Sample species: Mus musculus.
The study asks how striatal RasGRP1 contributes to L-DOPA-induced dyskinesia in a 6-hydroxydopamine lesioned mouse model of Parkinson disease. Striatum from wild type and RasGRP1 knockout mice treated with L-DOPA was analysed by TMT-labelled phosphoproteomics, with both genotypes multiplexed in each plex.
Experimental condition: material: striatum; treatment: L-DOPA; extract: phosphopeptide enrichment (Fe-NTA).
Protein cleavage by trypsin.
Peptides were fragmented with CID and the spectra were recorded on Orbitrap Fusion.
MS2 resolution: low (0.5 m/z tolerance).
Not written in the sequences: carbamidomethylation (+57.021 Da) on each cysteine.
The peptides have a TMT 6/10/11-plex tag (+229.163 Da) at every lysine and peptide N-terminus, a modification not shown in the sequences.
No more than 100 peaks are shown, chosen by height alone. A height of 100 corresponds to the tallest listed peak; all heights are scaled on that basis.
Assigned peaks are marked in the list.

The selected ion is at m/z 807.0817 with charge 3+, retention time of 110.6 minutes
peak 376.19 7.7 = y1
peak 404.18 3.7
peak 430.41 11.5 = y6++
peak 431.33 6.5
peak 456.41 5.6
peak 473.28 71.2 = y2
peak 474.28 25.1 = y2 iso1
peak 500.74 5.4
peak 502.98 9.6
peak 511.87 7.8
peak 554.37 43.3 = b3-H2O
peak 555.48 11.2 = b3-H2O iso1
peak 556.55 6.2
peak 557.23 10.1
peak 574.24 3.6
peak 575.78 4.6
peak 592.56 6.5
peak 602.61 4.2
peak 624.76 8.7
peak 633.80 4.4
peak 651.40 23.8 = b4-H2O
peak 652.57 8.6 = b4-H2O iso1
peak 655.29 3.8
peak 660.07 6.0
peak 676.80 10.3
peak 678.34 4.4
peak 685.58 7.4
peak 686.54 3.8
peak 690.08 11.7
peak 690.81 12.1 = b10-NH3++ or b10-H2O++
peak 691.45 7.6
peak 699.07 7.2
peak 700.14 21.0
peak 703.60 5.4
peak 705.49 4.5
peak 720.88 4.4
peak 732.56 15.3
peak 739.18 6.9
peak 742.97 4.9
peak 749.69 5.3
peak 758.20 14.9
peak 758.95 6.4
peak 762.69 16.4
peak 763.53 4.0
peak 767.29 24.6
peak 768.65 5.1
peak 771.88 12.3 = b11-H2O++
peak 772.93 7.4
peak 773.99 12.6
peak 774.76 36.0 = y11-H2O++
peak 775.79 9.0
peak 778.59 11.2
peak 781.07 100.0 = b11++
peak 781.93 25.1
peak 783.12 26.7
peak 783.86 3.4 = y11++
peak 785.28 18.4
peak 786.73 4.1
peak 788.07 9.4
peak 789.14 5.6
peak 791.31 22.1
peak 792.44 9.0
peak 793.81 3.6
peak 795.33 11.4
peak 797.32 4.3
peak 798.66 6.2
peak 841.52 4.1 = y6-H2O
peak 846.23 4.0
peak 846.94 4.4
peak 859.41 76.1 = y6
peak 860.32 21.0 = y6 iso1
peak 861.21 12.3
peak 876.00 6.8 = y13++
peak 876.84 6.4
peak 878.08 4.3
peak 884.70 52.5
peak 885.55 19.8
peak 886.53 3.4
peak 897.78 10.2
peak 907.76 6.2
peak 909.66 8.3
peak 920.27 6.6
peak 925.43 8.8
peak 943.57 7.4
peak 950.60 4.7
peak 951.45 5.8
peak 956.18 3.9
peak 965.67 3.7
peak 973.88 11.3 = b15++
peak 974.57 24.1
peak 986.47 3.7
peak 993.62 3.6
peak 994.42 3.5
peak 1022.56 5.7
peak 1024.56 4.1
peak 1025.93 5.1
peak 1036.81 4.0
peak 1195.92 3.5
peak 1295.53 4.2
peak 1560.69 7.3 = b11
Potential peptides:
  VRSPPSY(ph)STLYPSSDPK 75%
  VRSPPSYS(ph)TLYPSSDPK 10%
  VRSPPSYST(ph)LYPSSDPK 5%
The fragments leave the site open.
Protein match: Synaptopodin (Synpo, Q8CC35)